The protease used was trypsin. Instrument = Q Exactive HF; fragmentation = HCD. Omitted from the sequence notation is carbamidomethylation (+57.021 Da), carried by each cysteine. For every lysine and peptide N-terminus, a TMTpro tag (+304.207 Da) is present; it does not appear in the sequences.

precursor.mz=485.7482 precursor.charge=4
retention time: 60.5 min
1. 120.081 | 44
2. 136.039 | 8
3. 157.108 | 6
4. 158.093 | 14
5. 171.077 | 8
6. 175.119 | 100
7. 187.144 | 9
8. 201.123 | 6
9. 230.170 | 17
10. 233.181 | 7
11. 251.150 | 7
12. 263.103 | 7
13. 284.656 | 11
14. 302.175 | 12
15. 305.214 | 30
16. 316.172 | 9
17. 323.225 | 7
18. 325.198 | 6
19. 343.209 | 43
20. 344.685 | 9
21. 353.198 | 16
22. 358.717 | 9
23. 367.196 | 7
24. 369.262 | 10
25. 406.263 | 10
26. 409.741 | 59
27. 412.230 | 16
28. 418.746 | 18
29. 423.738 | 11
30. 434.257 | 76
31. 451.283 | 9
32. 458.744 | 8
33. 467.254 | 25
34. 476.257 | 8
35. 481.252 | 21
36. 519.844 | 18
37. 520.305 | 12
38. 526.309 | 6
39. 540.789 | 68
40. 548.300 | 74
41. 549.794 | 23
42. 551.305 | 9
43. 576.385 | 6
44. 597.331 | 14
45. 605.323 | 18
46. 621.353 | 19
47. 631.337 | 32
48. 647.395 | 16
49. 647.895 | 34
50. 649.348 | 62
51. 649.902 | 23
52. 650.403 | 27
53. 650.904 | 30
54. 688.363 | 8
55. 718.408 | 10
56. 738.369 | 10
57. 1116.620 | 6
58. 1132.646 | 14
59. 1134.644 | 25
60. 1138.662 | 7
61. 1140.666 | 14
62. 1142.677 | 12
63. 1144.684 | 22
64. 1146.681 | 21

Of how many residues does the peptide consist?
Residue count: 13.

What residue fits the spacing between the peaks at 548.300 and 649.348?
The spacing of 101.048 matches threonine (T), whose residue mass is 101.048.

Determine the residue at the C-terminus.
R, arginine.

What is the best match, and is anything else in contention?
ENTLFDIHRS(ph)PAR [very strong, 99%]

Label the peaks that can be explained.
* 175.119 = y1
* 434.257 = b1
* 548.300 = b2
* 540.789 = y9-H3PO4^2+
* 649.348 = b3
* 409.741 = y7-H3PO4^2+
* 120.081 = immonium F
* 343.209 = y3
* 631.337 = b3-H2O
* 305.214 = cleaved tag
* 467.254 = y8-H3PO4^2+
* 621.353 = a3
* 412.230 = y4-H3PO4
* 353.198 = y6-H3PO4^2+
* 597.331 = y10-H3PO4^2+
* 158.093 = y1-NH3
* 520.305 = a2
* 406.263 = a1
* 251.150 = int. IH
* 263.103 = int. FD
* 157.108 = y1-H2O
* 325.198 = y3-H2O

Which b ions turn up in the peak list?
b1, b2 and b3.

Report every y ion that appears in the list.
y1 and y3.